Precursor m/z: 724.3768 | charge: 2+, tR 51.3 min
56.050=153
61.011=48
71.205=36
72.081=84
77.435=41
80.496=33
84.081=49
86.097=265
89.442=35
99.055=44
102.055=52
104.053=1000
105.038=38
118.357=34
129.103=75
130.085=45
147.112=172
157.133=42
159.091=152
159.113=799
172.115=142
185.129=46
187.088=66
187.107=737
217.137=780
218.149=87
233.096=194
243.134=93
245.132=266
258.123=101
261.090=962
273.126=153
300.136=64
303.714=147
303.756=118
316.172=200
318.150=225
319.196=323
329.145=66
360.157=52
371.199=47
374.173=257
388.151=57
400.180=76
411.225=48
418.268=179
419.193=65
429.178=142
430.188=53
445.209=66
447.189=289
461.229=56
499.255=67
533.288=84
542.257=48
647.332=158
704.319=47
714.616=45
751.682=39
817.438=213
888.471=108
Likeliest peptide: SVMELAGINDVTAK (99%)
Mass error: +0.1 ppm; Source protein: Small ribosomal subunit protein uS5 (rpsE, A0ABM9MYD2); Residues: 115-128; Protein's organism: Fructobacillus tropaeoli; Order taken from the database: S1-V2, G7-I8
Peak identities: 147.112 -> y1+ +K; 218.149 -> y2+ +A; 319.196 -> y3+ +T; 418.268 -> y4+ +V; 533.288 -> y5+ +D; 647.332 -> y6+ +N; 817.438 -> y8+ +GI; 888.471 -> y9+ +A; 187.107 -> b2+ +SV; 318.150 -> b3+ +M; 447.189 -> b4+ +E; 129.103 -> y1-H2O+; 130.085 -> y1-NH3+; 300.136 -> b3-H2O+; 429.178 -> b4-H2O+; 542.257 -> b5-H2O+; 159.113 -> a2+; 419.193 -> a4+; 157.133 -> LA-CO internal; 185.129 -> LA internal; 233.096 -> ME-CO internal; 243.134 -> EL internal; 261.090 -> ME internal; 329.145 -> NDV internal; 360.157 -> VME internal; 374.173 -> MEL internal; 400.180 -> GIND internal; 430.188 -> NDVT internal; 445.209 -> MELA internal; 72.081 -> imm(V); 84.081 -> imm(K-NH3); 86.097 -> imm(L/I); 102.055 -> imm(E); 104.053 -> imm(M)

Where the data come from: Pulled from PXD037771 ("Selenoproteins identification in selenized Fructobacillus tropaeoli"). The sample material stems from Fructobacillus tropaeoli. Sample conditions: strain: CRL 2034; material: cell-free extract; medium: MRSf; time: 24 h growth; extract: size-exclusion chromatography selenium peak fraction, trypsin digest. Digestion of the proteins employed trypsin. Acquisition details: instrument Q Exactive HF, fragmentation HCD.